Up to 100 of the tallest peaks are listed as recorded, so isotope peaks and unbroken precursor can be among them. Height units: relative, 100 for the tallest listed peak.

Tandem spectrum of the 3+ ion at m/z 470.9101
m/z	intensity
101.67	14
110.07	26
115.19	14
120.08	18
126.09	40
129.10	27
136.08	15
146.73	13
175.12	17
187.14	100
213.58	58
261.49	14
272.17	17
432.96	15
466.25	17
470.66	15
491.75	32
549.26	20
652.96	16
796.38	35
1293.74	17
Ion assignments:
mz,ion
110.07,Imm-H
126.09,Imm-K(ac)-NH3
175.12,y1
187.14,a2
272.17,y2
466.25,y4
491.75,y8 2+
549.26,y9 2+
796.38,y6
Proposed peptide: TLVDSVC[Carbamidomethyl]K[Acetyl]HGPR
Reliability: confident, 99%
Mods: carbamidomethylation on C7 and acetylation on K8; Formula: C59H99N19O19S; Precursor mass error: -0.0 ppm; Explained intensity: 56%; Cleavages seen: 6 of 11; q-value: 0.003

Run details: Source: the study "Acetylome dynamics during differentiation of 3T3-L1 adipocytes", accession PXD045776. The sample analysed here came from Mus musculus. Peptides were produced with trypsin as the protease. Acquisition instrument: Q Exactive HF.